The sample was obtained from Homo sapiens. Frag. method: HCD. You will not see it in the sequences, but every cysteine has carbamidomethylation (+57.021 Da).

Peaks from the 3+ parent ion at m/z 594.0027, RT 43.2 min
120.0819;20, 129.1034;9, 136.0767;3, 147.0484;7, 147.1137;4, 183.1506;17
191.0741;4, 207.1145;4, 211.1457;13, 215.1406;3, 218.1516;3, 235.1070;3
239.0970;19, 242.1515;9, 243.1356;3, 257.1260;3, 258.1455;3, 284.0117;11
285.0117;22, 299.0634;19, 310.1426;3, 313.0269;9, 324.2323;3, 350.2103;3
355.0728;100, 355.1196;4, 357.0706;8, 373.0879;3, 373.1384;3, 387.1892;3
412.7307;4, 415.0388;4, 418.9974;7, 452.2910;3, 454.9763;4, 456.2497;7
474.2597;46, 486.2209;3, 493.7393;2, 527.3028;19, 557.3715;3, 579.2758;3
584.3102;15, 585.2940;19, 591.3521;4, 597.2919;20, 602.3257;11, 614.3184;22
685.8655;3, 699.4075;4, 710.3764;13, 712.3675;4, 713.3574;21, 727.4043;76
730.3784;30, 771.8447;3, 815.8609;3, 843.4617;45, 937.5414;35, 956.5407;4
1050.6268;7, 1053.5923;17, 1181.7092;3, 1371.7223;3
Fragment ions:
147.1137 → y1
474.2597 → y4
730.3784 → y6
843.4617 → y7
956.5407 → y8
1053.5923 → y9
527.3028 → y9²⁺
614.3184 → b5
727.4043 → b6
412.7307 → b7²⁺
937.5414 → b8
1050.6268 → b9
129.1034 → y1-H2O
258.1455 → y2-H2O
456.2497 → y4-H2O
584.3102 → y5-H2O
585.2940 → y5-NH3
712.3675 → y6-H2O
713.3574 → y6-NH3
597.2919 → b5-NH3
710.3764 → b6-NH3
699.4075 → a6
183.1506 → internal LP-CO
211.1457 → internal LP
215.1406 → internal LE-CO
242.1515 → internal LQ
243.1356 → internal LE
257.1260 → internal QQ
324.2323 → internal LPI
373.1384 → internal EEN
452.2910 → internal PILQ
486.2209 → internal LEEN
Leading candidate: KLEENLPILQQPTEK 99%
Calculated monoisotopic mass: 1778.9778 Da; Backbone bonds with an ion: 7 of 14; Protein: Perilipin-3 (PLIN3, O60664); Observed mass: 1778.986 Da; Order not shown by the fragments: K1-N5, P12-E14